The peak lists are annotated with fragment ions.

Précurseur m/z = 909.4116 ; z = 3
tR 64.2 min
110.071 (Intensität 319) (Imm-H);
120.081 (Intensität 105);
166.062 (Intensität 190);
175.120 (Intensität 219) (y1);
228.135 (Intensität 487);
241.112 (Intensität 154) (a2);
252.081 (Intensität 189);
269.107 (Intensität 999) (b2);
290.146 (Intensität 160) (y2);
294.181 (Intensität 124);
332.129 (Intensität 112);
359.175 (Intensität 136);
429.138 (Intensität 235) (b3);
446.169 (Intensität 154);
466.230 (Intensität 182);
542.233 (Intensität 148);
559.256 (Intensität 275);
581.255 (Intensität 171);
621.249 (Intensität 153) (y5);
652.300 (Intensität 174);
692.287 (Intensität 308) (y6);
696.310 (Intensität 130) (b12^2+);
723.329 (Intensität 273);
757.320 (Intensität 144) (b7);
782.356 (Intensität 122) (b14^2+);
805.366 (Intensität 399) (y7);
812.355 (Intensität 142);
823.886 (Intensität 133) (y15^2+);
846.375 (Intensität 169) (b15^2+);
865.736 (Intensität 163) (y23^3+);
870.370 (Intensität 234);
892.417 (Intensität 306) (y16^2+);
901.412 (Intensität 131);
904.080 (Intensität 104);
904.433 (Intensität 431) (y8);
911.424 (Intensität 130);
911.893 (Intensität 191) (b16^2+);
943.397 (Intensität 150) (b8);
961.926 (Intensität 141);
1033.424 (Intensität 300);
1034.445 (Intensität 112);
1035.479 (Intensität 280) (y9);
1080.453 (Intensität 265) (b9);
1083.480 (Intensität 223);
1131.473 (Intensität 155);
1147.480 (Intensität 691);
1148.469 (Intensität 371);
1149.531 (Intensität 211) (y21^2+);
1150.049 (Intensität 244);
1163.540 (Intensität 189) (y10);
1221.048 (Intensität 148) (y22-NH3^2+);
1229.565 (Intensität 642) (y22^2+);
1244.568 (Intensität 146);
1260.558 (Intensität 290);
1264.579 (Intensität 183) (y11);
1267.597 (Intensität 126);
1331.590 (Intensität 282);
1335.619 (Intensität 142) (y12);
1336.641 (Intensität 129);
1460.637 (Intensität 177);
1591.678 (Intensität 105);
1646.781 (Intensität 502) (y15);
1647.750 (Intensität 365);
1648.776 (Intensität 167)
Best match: MHC(cam)SGLAWHPDVATQMVLASEDDR
Conf.: secure, 99%
Runners-up: none close
Calculated mass: 2725.2047 Da
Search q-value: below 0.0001
Source protein: Protein transport protein Sec31A (Sec31a, Q3UPL0)
Apparently also in the isolation window: LNMEAINYM(ox)AADGDFK/2 at m/z 909.90, with b2 228.135, y2 294.181, b3 359.175, y4 466.230, b5 559.256, y5 581.255, y7 723.329, y8 870.370, y9 1033.424, y10 1147.480, y11 1260.558, y12 1331.590, y13 1460.637, y14 1591.678

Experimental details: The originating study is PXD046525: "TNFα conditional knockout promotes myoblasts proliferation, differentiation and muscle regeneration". Organism of origin: Mus musculus. Sample conditions: material: primary myoblasts; genotype: floxed control (Tnf flox); time: 2 days differentiation; extract: cytoplasmic protein fraction. Digestion: trypsin. The fragmentation method was HCD, and the measurements were made on Orbitrap Exploris 480.